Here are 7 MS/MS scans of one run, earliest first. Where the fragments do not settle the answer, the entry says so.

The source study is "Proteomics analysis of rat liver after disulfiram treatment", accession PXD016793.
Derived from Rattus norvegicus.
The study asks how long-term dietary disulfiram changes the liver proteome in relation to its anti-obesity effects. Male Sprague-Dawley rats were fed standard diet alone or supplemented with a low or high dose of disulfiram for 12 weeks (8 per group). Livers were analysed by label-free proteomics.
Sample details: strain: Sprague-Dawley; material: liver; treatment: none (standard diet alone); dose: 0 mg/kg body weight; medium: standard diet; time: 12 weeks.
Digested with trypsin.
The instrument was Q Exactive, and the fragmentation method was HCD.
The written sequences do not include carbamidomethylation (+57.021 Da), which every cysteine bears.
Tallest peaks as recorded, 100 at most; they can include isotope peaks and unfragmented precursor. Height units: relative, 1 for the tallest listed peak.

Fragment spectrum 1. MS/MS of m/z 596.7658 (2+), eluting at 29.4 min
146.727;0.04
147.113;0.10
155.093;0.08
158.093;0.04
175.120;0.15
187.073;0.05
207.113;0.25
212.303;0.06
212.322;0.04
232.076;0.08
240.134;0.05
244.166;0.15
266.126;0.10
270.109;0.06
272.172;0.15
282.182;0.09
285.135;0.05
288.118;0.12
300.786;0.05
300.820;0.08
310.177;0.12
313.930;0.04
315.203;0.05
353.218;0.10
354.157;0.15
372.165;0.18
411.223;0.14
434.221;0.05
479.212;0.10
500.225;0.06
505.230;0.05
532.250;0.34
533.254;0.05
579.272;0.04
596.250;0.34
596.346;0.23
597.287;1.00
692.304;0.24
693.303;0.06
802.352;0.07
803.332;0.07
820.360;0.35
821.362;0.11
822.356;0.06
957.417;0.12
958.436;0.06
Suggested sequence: SFHQEEQMR with an M+1 precursor, probability 99%
Intensity explained: 36%
Neutral mass: 1191.517 Da (M+1 peak)
Order taken from the database: S1-F2, Q7-M8
Labelled peaks:
y1-NH3: 158.093
y1: 175.120
a2: 207.113
HQ internal: 266.126
FH internal: 285.135
b3-H2O: 354.157
b3: 372.165
y3: 434.221
y7 2+: 479.212
b4: 500.225
y5: 692.304
y5 iso1: 693.303
y6-H2O: 802.352
y6-NH3: 803.332
y6: 820.360
y6 iso1: 821.362
y7: 957.417

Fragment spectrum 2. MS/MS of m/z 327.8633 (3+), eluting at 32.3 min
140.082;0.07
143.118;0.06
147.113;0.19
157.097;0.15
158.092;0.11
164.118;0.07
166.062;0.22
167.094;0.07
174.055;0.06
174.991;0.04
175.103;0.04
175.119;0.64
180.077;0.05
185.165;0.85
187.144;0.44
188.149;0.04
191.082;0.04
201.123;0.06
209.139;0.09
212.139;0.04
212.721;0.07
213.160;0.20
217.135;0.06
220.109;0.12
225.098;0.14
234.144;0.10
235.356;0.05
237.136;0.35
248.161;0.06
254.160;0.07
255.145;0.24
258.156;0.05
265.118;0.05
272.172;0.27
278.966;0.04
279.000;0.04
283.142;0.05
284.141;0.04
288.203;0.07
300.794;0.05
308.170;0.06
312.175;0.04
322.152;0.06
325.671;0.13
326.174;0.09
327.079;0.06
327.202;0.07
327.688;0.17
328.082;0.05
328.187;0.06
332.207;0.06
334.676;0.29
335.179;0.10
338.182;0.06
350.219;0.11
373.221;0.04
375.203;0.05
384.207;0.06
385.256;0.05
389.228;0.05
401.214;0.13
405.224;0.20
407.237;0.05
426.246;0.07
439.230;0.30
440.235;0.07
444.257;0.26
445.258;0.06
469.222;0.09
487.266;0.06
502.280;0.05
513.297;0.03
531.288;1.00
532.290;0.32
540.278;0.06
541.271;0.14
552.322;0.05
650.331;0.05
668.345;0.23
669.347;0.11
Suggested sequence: VLVHSATPR with an M+2 precursor, probability 99%
Intensity explained: 56%
Neutral mass: 980.568 Da (M+2 peak)
Order taken from the database: V1-L2
Labelled peaks:
y1-NH3: 158.092
y1: 175.119
a2: 185.165
VH-CO internal: 209.139
b2: 213.160
HS internal: 225.098
VH internal: 237.136
y2-H2O: 254.160
y2-NH3: 255.145
y2: 272.172
y6-H2O 2+: 325.671
y6-H2O 2+ iso1: 326.174
y6 2+: 334.676
y6 2+ iso1: 335.179
LVH internal: 350.219
y3: 373.221
y7-H2O 2+: 375.203
y7 2+: 384.207
y4-H2O: 426.246
y4: 444.257
y4 iso1: 445.258
y5: 531.288
y5 iso1: 532.290
y6-H2O: 650.331
y6: 668.345
y6 iso1: 669.347

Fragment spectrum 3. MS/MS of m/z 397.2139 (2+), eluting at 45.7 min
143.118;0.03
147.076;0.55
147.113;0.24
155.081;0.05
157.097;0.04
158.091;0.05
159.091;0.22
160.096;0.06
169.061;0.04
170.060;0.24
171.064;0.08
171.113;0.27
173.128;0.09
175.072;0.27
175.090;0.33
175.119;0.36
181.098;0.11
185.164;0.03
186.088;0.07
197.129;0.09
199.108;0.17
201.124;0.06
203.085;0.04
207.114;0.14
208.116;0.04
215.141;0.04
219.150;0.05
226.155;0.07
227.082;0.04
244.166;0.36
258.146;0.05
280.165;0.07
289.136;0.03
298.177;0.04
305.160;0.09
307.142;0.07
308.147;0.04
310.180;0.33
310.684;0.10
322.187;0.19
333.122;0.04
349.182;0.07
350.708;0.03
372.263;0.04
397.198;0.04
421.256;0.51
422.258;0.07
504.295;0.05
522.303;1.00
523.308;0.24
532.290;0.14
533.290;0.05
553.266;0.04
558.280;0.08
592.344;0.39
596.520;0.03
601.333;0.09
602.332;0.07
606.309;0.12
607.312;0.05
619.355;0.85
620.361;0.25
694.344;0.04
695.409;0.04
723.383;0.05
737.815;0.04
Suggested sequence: SSPTVFR, probability 99%
Intensity explained: 59%
Neutral mass: 792.413 Da
Order taken from the database: none
Labelled peaks:
a2: 147.076
y1-NH3: 158.091
PT-CO internal: 171.113
TV-CO internal: 173.128
b2: 175.072
y1: 175.119
PT-H2O internal: 181.098
PT internal: 199.108
TV internal: 201.124
PTV-H2O internal: 280.165
PTV internal: 298.177
y2-NH3: 305.160
y5 2+: 310.180
y5 2+ iso1: 310.684
y2: 322.187
y3: 421.256
y3 iso1: 422.258
y4-H2O: 504.295
y4: 522.303
y4 iso1: 523.308
y5: 619.355
y5 iso1: 620.361

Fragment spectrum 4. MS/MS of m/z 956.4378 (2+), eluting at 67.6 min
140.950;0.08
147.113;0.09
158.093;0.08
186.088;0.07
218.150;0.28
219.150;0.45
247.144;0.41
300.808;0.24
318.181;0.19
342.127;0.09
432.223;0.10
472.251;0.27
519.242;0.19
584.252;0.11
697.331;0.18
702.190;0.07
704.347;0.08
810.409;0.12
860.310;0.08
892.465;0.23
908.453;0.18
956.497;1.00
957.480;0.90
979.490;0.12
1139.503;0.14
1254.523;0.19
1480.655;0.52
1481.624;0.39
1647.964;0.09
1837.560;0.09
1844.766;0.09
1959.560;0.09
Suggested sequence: VFANPEDCAGFGKGEN[+0.9840]AK, probability 90%
Intensity explained: 44%
Neutral mass: 1910.861 Da
Order taken from the database: V1-F2, P5-E6, G10-F11, G12-K13, G14-N16
Labelled peaks:
y1: 147.113
AN-CO internal: 158.093
AN internal: 186.088
y2: 218.150
a2: 219.150
b2: 247.144
b3: 318.181
PED internal: 342.127
b4: 432.223
y5: 519.242
y7: 704.347
y9: 908.453
y10: 979.490
y11: 1139.503
y12: 1254.523
y14: 1480.655

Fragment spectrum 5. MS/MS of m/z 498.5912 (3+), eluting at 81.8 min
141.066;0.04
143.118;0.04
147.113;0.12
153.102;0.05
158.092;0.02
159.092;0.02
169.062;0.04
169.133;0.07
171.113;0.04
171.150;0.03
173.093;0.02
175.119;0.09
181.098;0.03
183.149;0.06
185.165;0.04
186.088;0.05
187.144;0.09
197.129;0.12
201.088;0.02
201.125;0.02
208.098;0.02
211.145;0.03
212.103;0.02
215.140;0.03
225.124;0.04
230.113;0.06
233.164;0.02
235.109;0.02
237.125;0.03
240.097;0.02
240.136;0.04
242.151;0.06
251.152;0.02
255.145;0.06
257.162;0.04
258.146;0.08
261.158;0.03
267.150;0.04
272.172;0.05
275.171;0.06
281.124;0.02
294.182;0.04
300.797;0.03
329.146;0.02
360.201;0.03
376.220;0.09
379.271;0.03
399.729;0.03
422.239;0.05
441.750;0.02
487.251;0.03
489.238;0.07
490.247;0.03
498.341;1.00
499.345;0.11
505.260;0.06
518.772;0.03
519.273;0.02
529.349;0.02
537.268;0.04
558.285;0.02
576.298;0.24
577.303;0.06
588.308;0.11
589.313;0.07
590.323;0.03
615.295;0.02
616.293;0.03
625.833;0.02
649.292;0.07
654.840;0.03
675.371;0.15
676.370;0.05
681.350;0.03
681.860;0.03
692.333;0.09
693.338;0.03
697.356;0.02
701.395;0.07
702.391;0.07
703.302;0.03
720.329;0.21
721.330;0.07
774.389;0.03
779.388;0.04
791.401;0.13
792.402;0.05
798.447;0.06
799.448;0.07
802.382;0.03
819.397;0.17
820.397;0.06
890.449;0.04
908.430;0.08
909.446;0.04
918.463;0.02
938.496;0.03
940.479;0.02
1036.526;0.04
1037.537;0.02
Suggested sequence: unassigned
Neutral mass: 1492.752 Da

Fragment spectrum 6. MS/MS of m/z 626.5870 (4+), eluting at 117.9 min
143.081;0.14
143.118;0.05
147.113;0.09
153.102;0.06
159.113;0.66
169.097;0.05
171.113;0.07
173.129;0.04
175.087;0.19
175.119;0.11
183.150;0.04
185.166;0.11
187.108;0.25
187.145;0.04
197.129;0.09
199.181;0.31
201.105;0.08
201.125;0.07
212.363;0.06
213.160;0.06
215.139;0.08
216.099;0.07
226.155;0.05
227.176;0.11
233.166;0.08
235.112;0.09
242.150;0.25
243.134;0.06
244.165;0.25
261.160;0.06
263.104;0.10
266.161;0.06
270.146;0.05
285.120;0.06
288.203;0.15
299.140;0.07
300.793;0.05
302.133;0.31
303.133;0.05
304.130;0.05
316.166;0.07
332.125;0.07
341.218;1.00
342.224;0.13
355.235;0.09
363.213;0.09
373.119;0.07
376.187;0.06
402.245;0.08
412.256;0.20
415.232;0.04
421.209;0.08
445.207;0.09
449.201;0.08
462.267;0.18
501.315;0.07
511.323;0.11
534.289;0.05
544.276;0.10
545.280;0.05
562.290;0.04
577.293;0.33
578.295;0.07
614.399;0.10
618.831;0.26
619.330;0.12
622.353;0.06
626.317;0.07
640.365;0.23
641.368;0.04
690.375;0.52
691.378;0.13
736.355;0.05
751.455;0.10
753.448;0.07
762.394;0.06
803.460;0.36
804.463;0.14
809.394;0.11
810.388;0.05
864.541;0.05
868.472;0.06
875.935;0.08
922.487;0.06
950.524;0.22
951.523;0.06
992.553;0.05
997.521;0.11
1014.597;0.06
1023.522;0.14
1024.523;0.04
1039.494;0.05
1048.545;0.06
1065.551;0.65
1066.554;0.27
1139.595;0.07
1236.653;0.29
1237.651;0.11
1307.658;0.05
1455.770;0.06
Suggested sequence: AAVLW[+15.9949]EPHKPFTIEDIEVAPPK, probability 55% / AAVLWEP[+15.9949]HKPFTIEDIEVAPPK, probability 10% / AAVLWEPH[+15.9949]KPFTIEDIEVAPPK, probability 5%
Positional isomers that this scan does not fully resolve.
Neutral mass: 2502.319 Da
Labelled peaks under the best match:
b2: 143.081
y1: 147.113
y3 2+: 171.113
y2-H2O: 226.155
b3: 242.150
y2: 244.165
y3: 341.218
y3 iso1: 342.224
b4: 355.235
PHK internal: 363.213
y4: 412.256
VLW[+15.9949] internal: 415.232
LW[+15.9949]E internal: 445.207
y5: 511.323
VLW[+15.9949]E internal: 544.276
VLW[+15.9949]E internal iso1: 545.280
y6-H2O: 622.353
y6: 640.365
y6 iso1: 641.368
y7: 753.448
y8: 868.472
b15 2+: 875.935
y9: 997.521
b9: 1048.545
y13: 1455.770

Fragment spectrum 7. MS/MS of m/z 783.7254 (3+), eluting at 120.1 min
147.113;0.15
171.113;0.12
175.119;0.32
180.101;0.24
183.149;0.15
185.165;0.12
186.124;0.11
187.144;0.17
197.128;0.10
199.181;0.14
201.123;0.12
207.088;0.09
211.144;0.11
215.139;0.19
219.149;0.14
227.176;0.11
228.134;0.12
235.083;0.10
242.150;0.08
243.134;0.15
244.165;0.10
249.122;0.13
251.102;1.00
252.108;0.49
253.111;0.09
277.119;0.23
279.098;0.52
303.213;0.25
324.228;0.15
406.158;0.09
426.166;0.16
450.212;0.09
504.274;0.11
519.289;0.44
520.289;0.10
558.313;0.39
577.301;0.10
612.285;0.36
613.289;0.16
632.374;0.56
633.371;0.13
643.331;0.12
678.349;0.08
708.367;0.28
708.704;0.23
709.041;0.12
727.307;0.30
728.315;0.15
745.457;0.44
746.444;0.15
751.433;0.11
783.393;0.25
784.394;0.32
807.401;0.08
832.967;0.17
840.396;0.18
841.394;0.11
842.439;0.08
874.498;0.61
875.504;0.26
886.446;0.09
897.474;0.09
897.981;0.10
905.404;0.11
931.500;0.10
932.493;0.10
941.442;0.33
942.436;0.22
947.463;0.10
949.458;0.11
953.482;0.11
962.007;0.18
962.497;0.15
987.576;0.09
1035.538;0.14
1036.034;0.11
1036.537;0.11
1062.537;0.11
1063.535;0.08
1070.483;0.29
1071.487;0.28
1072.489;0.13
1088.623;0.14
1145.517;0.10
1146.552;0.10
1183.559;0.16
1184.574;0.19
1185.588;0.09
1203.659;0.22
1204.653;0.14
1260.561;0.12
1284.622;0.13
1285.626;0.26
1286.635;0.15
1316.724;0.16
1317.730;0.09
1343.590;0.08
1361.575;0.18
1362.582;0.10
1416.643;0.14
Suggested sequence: TPHNPISLAMTLETLDGHQDR with an M+3 precursor, probability 99%
Intensity explained: 21%
Neutral mass: 2348.154 Da (M+3 peak)
Order taken from the database: T1-N4, P5-A9, G17-D20
Labelled peaks:
a2: 171.113
y1: 175.119
b4: 450.212
y5: 612.285
y5 iso1: 613.289
y6: 727.307
y6 iso1: 728.315
y7: 840.396
y7 iso1: 841.394
b9: 931.500
y8: 941.442
b10: 1062.537
b10 iso1: 1063.535
y9: 1070.483
y9 iso1: 1071.487
y9 iso2: 1072.489
b11-NH3: 1146.552
y10: 1183.559
y11: 1284.622
y11 iso1: 1285.626
y11 iso2: 1286.635